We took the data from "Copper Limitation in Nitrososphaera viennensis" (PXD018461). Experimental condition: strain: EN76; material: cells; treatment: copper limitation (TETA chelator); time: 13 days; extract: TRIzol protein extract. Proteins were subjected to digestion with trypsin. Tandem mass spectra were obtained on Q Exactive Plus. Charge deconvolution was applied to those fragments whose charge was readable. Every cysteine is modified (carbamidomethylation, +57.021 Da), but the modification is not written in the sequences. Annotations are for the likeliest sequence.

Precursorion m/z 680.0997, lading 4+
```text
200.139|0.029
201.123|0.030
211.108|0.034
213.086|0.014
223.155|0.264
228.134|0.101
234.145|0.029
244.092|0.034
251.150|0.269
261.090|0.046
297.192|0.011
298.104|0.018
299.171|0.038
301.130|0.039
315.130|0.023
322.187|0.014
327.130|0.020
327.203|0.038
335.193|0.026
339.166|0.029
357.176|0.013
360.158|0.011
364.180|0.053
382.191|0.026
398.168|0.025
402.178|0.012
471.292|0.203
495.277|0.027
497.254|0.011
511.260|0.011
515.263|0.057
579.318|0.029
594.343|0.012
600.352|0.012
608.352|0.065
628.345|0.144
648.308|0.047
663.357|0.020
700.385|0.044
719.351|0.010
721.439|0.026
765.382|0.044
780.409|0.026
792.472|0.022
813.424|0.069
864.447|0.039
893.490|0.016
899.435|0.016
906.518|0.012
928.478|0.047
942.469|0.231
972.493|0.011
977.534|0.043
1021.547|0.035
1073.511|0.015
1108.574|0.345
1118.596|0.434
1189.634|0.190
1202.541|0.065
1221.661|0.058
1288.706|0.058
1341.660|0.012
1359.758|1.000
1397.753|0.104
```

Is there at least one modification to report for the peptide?
The answer is no.

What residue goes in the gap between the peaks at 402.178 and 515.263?
Between the peaks lies a gap of 113.085, matching leucine or isoleucine (L/I), for which the residue mass is 113.084.

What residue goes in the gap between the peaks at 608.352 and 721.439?
Peak-to-peak difference 113.087; matches leucine or isoleucine (L/I), residue mass 113.084.

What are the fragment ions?
471.292: y5 | 608.352: y6 +H | 721.439: y7 +L | 792.472: y8 +A | 906.518: y9 +N | 1021.547: y10 +D | 1118.596: y11 +P | 1189.634: y12 +A | 1288.706: y13 +V | 301.130: b2 +HY | 402.178: b3 +T | 515.263: b4 +L | 628.345: b5 +I | 813.424: b7 +AN | 942.469: b8 +E | 1073.511: b9 +M | 1202.541: b10 +E | 497.254: b4-H2O | 600.352: a5 | 228.134: GGI internal | 299.171: IAN internal | 315.130: ANE internal | 322.187: ALH internal | 327.130: PDN internal | 327.203: VQV internal | 339.166: EVQ-H2O internal | 357.176: EVQ internal | 360.158: MEV internal | 398.168: APDN internal | 648.308: PDNALH internal

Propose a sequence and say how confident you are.
HYTLIANEMEVQVAPDNALHPGGIK
Probability: 99%
Other candidates: nothing close